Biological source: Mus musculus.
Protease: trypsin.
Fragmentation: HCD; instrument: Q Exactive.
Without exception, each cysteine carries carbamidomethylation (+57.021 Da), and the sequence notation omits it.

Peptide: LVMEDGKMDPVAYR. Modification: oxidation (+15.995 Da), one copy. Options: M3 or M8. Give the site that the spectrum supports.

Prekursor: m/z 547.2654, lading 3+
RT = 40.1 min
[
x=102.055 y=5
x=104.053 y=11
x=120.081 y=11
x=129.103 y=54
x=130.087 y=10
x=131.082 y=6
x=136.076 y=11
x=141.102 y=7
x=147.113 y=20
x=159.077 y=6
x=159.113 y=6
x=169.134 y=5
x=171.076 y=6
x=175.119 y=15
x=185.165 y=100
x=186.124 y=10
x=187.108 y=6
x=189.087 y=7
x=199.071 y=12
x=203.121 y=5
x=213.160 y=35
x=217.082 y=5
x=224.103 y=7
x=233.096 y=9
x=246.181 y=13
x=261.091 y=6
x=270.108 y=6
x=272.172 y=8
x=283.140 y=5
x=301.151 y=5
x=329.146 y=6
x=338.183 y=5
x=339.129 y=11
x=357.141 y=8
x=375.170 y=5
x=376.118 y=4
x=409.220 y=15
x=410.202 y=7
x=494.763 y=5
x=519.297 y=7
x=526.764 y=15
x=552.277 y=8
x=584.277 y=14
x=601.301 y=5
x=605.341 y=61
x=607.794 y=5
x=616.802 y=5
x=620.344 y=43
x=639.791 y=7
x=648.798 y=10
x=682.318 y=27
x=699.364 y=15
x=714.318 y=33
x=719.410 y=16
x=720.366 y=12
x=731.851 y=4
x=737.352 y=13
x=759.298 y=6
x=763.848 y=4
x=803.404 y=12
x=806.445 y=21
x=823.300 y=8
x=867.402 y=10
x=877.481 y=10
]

The answer is M8, corresponding to LVMEDGKM[Oxidation]DPVAYR. A modification at M8 accounts for y9(2+) at 526.764, y10(2+) at 584.277 and y7 at 867.402, whereas one at M3 does not.

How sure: 99%
Peak identities: a2 185.165, y5 605.341, b2 213.160, y12(2+) 714.318, y12-CH4SO(2+) 682.318, y3 409.220, y9(2+) 526.764, y1 175.119, y10(2+) 584.277, y7-CH4SO 803.404, y6 720.366, imm. M 104.053, imm. Y 136.076, y7 867.402, y11(2+) 648.798, int GK 186.124, int ME-CO 233.096, y10-CH4SO(2+) 552.277, y11-H2O(2+) 639.791, int ME 261.091, int DGK 301.151, imm. E 102.055, y9-CH4SO(2+) 494.763, y2 338.183, y11-CH4SO(2+) 616.802, int MED 376.118, y13(2+) 763.848, y13-CH4SO(2+) 731.851